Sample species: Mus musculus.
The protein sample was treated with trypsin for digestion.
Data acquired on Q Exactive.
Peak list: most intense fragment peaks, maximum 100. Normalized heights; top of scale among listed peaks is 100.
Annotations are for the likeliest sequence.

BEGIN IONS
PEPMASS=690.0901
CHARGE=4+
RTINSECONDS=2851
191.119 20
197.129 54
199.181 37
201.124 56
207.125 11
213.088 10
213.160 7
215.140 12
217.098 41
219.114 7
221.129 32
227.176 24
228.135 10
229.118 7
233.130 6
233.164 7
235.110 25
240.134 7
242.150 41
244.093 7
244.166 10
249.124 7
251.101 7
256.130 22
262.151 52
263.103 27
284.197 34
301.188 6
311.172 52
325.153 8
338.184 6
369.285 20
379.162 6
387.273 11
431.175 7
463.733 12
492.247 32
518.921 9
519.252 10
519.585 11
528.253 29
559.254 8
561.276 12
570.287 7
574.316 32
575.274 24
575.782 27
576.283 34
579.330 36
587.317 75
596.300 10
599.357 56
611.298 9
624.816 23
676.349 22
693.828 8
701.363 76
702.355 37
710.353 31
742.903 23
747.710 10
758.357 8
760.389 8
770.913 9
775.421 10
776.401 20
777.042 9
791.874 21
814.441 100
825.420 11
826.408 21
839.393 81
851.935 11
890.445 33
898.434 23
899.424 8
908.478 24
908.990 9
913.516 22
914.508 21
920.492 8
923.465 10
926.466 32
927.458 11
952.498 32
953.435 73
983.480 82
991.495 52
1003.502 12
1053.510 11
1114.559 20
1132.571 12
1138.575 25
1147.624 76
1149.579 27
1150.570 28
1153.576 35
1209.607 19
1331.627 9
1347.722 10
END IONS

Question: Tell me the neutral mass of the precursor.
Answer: 2756.331 Da, calculated as (m/z − 1.00728) × 4.

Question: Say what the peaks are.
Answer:
235.110	a_2
256.130	int PAS
262.151	y_2
263.103	b_2
311.172	int NPV
338.184	int HSL
570.287	y_5-NH3
574.316	y_10++
587.317	y_5
701.363	y_6
742.903	y_13++
814.441	y_7
851.935	y_15++
908.478	y_16++
913.516	y_8
1147.624	y_10

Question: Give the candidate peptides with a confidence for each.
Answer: FDPASSSYSLAM[Oxidation]HSLPHVINPVESR
Estimated confidence: confident, 99%
Also possible: none close

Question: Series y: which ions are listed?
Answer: y2, y5, y6, y7, y8, y10, y13, y15 and y16.